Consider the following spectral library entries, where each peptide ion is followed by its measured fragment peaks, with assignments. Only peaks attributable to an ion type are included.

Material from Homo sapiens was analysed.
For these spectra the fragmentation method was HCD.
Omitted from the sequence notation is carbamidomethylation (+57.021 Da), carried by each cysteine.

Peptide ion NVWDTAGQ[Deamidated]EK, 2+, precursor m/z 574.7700
[129.103,20] (y1-H2O)
[130.087,9] (y1-NH3)
[147.113,9] (y1)
[159.092,9] (imm(W))
[186.125,100] (a2)
[214.119,24] (b2)
[459.698,5] (y8-NH3 2+)
[462.220,7] (y4)
[533.260,4] (y5)
[634.305,26] (y6)
[749.334,26] (y7)
[917.404,5] (y8-H2O)
[935.412,83] (y8)
P(correct): 99%